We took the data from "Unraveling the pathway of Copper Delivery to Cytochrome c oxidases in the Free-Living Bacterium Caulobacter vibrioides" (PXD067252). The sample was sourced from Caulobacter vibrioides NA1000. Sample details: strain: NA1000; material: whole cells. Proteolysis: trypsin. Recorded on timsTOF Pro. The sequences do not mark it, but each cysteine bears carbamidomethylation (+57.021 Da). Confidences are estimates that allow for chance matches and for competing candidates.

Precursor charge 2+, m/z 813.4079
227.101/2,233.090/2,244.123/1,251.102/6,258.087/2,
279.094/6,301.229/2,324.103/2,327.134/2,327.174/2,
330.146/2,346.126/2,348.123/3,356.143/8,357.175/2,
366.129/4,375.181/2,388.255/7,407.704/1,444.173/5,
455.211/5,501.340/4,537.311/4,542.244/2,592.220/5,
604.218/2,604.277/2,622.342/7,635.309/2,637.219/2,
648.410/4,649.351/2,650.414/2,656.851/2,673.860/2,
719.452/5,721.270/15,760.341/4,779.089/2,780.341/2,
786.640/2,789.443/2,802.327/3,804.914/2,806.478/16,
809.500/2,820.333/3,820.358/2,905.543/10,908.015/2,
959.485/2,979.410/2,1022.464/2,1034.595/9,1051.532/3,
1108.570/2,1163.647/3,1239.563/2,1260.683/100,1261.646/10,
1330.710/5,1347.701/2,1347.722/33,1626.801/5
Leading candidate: DYSPQ(+0.98)EVSAFILQK
Match confidence: high
Mods: deamidation on Q5
Theoretical neutral mass: 1624.7985 Da
Precursor error: +1.7 ppm
Bond coverage: 10 of 13
From protein: Chaperone protein DnaK (dnaK, P20442)
Position in protein: 109-122
Protein's organism: Caulobacter vibrioides
Order taken from the database: D1-Y2, L12-K14
Ions assigned:
388.255	y3
501.340	y4
648.410	y5
719.452	y6
806.478	y7
905.543	y8
1034.595	y9
1163.647	y10
1260.683	y11
1347.722	y12
279.094	b2
366.129	b3
592.220	b5
721.270	b6
820.333	b7
789.443	y7-NH3
622.342	y11-NH3^2
1330.710	y12-NH3
348.123	b3-H2O
802.327	b7-H2O
251.102	a2
227.101	internal PQ(+0.98)
356.143	internal PQ(+0.98)E
455.211	internal PQ(+0.98)EV
542.244	internal PQ(+0.98)EVS